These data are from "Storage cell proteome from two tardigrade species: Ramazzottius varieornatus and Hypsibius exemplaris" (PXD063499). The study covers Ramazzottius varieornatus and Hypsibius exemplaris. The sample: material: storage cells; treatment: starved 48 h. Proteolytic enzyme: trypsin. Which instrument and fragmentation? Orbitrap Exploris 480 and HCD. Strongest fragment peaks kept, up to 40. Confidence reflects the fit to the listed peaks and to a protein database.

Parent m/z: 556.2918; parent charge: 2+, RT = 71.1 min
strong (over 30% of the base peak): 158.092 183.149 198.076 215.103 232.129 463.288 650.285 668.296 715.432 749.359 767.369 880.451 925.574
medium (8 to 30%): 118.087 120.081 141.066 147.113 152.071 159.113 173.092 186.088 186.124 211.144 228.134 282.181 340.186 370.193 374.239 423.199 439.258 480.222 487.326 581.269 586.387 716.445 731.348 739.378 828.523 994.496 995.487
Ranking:
  DGLHGTSVINV - very strong
Modified residues: none
Theoretical neutral mass: 1110.5669 Da
Precursor mass error: +1.9 ppm
From protein: Adenylosuccinate lyase (RvY_01555-1, A0A1D1UGQ7)
Protein positions: 474-484
Observed mass: 1110.569 Da
Stretches of unproven order: D1-H4
Ion assignments:
y1+ +V	118.087
y2+ +N	232.129
b4+	423.199
b5+ +G	480.222
b6+ +T	581.269
b7+ +S	668.296
b8+ +V	767.369
b9+ +I	880.451
b10+ +N	994.496
y2-NH3+	215.103
b7-H2O+	650.285
b8-H2O+	749.359
a8+	739.378
internal IN	228.134